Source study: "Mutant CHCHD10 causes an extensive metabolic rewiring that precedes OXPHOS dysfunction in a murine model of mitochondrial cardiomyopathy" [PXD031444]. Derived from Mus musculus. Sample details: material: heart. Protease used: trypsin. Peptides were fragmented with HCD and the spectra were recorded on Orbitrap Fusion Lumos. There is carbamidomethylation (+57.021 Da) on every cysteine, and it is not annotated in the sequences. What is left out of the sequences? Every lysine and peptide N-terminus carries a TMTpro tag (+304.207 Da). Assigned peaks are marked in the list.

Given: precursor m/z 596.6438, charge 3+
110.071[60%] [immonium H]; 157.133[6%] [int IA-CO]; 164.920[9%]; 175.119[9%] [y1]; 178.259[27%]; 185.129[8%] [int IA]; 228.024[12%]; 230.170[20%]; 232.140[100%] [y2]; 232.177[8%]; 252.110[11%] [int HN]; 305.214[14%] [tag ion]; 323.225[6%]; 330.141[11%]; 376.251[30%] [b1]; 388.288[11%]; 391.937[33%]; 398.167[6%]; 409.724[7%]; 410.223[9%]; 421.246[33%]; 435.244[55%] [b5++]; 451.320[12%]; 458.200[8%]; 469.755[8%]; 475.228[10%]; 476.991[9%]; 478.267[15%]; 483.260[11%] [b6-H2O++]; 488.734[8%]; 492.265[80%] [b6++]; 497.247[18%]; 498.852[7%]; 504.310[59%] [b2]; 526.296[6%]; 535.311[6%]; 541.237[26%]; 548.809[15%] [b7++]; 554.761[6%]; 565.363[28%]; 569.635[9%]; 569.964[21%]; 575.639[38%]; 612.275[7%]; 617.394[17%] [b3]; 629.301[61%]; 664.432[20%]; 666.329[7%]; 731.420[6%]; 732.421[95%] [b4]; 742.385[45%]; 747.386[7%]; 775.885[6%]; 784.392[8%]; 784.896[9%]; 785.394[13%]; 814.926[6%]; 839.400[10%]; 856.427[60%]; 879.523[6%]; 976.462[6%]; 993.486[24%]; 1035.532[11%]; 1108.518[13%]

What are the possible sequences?
AQIN[Deamidated]HNIAM[Oxidation]QNGR
Match probability: 0.98

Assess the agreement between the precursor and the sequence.
Calculated m/z 596.6429 implies an error of +1.5 ppm.

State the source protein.
Myozenin-2 (Myoz2, Q9JJW5), residues 79 to 91.

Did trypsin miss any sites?
No, none.